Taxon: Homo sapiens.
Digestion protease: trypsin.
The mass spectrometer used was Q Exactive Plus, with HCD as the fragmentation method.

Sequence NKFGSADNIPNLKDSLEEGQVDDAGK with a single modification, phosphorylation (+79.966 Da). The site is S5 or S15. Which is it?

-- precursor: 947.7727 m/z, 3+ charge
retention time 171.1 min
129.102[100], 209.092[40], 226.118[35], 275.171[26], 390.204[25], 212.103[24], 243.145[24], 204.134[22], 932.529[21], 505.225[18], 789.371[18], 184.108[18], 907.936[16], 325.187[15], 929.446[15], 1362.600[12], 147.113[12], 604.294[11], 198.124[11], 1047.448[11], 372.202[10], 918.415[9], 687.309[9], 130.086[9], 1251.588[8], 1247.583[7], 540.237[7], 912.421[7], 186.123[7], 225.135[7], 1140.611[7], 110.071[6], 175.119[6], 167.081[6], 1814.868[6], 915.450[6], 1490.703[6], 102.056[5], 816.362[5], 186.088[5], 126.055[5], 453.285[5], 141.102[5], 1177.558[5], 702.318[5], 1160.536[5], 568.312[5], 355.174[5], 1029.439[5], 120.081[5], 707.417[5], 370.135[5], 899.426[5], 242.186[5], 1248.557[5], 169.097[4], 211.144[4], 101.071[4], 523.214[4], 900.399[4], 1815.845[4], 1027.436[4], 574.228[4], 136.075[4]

ion(s): y(17)²⁺ at 907.936, y(12) at 1247.583 and y(13) at 1362.600 | fits: S5 | does not fit: S15. NKFGS[+79.9663]ADNIPNLKDSLEEGQVDDAGK, modified at S5.

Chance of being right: 99%
Explained peaks: 101.071 = Q immonium, 102.056 = E immonium, 120.081 = F immonium, 129.102 = y(1)-H2O, 130.086 = y(1)-NH3, 147.113 = y(1), 184.108 = int(PN-CO), 186.088 = int(GQ), 186.123 = y(2)-H2O, 204.134 = y(2), 211.144 = int(IP), 212.103 = int(PN), 225.135 = b(2)-H2O, 226.118 = b(2)-NH3, 242.186 = int(LK), 243.145 = b(2), 275.171 = y(3), 325.187 = int(NIP), 372.202 = b(3)-H2O, 390.204 = y(4), 453.285 = int(PNLK), 505.225 = y(5), 568.312 = int(PNLKD), 604.294 = y(6), 702.318 = b(7)-H3PO4, 789.371 = y(8), 816.362 = b(8)-H3PO4, 899.426 = y(17)-NH3²⁺, 900.399 = y(9)-H2O, 907.936 = y(17)²⁺, 918.415 = y(9), 929.446 = b(9)-H3PO4, 1027.436 = b(9), 1029.439 = y(10)-H2O, 1047.448 = y(10), 1160.536 = y(11), 1177.558 = b(22)-H3PO4²⁺, 1247.583 = y(12), 1362.600 = y(13), 1490.703 = y(14), 1814.868 = y(17)